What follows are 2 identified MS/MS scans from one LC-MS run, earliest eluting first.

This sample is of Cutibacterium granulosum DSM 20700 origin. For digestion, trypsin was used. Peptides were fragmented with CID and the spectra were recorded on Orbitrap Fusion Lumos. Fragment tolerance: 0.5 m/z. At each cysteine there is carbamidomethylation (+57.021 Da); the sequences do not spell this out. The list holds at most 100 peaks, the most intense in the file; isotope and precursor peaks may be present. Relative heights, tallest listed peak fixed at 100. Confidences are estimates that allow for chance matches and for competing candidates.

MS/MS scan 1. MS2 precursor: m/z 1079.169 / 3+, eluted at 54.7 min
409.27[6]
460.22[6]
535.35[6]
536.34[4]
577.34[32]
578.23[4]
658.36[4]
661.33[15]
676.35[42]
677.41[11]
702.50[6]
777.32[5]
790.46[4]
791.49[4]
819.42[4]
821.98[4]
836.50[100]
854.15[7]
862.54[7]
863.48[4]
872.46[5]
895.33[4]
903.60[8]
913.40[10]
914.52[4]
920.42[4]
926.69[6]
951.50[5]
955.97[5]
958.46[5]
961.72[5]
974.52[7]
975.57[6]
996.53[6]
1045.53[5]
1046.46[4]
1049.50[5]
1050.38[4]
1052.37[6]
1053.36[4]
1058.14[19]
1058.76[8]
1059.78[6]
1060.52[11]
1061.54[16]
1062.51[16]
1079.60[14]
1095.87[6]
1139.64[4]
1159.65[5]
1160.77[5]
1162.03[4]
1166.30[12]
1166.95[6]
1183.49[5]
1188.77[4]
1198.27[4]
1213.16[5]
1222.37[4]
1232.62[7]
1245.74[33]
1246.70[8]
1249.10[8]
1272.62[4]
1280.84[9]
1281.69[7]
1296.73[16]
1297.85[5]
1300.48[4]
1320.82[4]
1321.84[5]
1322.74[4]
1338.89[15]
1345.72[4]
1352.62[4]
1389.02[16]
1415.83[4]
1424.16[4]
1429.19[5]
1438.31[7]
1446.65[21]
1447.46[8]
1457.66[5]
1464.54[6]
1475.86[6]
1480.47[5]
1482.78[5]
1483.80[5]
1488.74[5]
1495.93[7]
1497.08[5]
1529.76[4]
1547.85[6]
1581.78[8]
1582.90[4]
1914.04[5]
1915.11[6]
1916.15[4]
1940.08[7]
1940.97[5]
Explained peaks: 676.35 (b6); 1446.65 (y25^2); 1296.73 (y11); 1389.02 (y24^2); 1166.30 (y20^2); 1060.52 (y9); 677.41 (b6 isotope); 913.40 (y8); 1280.84 (y22^2); 1940.08 (b17); 1495.93 (y26^2); 460.22 (b4); 535.35 (y5); 1940.97 (b17 isotope); 777.32 (b7); 1297.85 (y11 isotope); 1488.74 (b26^2); 1159.65 (y10); 914.52 (y8 isotope); 658.36 (b6-H2O); 1529.76 (b13); 1139.64 (b10)
Rank 1: MNVDTDTQYAFSRPVVDHVM(ox)TNYSGMLK
How sure: 99%
Alternatives: nothing close

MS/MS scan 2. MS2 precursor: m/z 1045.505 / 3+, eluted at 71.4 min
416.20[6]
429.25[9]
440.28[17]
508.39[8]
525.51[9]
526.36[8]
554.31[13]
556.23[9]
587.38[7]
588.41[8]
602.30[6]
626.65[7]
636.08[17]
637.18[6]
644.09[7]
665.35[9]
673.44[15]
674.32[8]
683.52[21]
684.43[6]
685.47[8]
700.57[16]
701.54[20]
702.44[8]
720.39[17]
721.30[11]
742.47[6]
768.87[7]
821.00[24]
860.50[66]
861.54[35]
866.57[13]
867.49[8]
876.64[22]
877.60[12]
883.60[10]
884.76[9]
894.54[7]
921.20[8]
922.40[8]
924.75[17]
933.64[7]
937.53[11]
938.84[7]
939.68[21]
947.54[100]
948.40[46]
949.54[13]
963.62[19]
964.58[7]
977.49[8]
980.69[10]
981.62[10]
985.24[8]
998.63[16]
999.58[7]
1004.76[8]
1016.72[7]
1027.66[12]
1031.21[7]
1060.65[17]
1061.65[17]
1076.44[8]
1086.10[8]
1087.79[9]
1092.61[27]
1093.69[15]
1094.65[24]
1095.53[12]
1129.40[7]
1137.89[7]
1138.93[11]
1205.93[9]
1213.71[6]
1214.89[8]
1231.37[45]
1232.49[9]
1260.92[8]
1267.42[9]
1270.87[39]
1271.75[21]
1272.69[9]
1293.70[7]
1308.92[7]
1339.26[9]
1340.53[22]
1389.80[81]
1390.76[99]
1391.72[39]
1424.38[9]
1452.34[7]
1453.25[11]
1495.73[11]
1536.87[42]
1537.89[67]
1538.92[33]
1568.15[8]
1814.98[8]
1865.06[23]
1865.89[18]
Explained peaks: 947.54 (y9); 860.50 (y8); 948.40 (y9 isotope); 1270.87 (y12); 861.54 (y8 isotope); 1094.65 (b20^2); 1865.06 (b17); 876.64 (b16^2); 1271.75 (y12 isotope); 1865.89 (b17 isotope); 440.28 (b5-H2O); 636.08 (y12^2); 1060.65 (y10); 1339.26 (y24^2); 894.54 (a9); 587.38 (y11^2); 1452.34 (b27^2); 416.20 (y4)
Rank 1: GVTSIAYETVEM(ox)DDHSLPLLSPMSEIAGR
How sure: 90%
Alternatives: nothing close